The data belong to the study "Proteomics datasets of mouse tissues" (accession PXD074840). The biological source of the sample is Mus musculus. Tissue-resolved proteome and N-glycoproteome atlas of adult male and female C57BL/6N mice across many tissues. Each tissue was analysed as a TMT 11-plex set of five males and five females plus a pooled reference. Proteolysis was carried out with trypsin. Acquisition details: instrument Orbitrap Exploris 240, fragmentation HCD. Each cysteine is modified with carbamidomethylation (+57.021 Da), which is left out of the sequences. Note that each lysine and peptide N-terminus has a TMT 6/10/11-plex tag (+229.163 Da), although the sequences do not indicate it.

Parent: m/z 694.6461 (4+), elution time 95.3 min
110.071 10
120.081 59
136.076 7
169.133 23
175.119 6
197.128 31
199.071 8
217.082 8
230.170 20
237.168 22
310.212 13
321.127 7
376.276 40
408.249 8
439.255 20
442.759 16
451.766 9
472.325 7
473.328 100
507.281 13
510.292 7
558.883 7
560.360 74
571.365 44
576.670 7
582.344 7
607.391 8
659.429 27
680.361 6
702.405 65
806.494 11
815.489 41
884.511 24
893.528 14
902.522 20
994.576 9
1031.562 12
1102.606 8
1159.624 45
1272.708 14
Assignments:
| m/z | ion |
|---|---|
| 376.276 | y1 +K |
| 473.328 | y2 +P |
| 237.168 | y2(2+) |
| 560.360 | y3 +S |
| 659.429 | y4 +V |
| 806.494 | y5 +F |
| 893.528 | y6 +S |
| 994.576 | y7 +T |
| 571.365 | b3 +LID |
| 702.405 | b4 +M |
| 815.489 | b5 +L |
| 902.522 | b6 +S |
| 1031.562 | b7 +E |
| 1102.606 | b8 +A |
| 1159.624 | b9 +G |
| 1272.708 | b10 +L |
| 884.511 | b6-H2O |
| 169.133 | int(PV-CO) |
| 197.128 | int(PV) |
| 199.071 | int(SE-H2O) |
| 217.082 | int(SE) |
| 310.212 | int(LPV) |
| 439.255 | int(PVIE) |
| 510.292 | int(PVIEA) |
| 120.081 | immonium F |
| 230.170 | whole tag |
Best candidate: LIDMLSEAGLPVIEATSFVSPK
How sure: confident, 99%
Molecular formula: C121[13C]8H213N25[15N]2O37S | Calculated mass: 2774.5546 Da | Mass error: +0.3 ppm | Bond coverage: 15 of 21 | Precursor neutral mass: 2774.555 Da | Order not fixed by the main ion series: L1-D3, P11-A15